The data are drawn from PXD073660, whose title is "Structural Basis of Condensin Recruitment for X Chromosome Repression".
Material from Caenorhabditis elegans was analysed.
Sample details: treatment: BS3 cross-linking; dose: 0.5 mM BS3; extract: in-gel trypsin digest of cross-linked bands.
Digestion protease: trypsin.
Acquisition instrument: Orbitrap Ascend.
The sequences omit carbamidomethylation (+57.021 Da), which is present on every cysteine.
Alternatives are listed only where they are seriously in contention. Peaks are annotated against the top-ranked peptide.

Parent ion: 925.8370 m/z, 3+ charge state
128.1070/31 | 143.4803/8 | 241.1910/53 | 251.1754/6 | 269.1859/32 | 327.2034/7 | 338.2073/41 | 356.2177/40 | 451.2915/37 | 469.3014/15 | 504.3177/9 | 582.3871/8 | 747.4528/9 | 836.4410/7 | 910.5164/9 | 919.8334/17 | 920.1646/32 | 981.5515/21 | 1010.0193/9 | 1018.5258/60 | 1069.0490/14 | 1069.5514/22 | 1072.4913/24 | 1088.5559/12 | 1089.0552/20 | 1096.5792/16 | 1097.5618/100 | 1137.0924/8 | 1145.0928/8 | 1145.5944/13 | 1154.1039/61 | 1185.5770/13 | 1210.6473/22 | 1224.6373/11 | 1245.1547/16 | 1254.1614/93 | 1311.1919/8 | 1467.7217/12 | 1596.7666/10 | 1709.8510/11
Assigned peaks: 504.32 is y4+, 747.45 is y6+, 910.52 is y7+, 981.55 is y8+, 1096.58 is y9+, 1224.64 is y10+, 1467.72 is y12+, 1596.77 is y13+, 1709.85 is y14+, 1018.53 is y17++, 1069.05 is y18++, 1097.56 is y19++, 1154.10 is y20++, 1210.65 is y21++, 1254.16 is y22++, 836.44 is y22+++, 269.19 is b2+, 356.22 is b3+, 469.30 is b4+, 582.39 is b5+, 1010.02 is y17-NH3++, 1088.56 is y19-H2O++, 1089.06 is y19-NH3++, 1145.09 is y20-H2O++, 1145.59 is y20-NH3++, 1245.15 is y22-H2O++, 251.18 is b2-H2O+, 338.21 is b3-H2O+, 451.29 is b4-H2O+, 128.11 is a1+, 241.19 is a2+, 919.83 is prec-H2O+++, 920.16 is prec-NH3+++, 327.20 is int(PTK), 1069.55 is y18++ isotope
Assignment: (ac)-IISILGTPTKLENEQDAYSRPLFK
ID confidence: 0.85
Runners-up: n/a
PTMs: acetylation on the N-terminus
Formula: C126H203N31O39
Calculated mass: 2774.4854 Da
Explained intensity: 94%
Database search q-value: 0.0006
Organism: Caenorhabditis elegans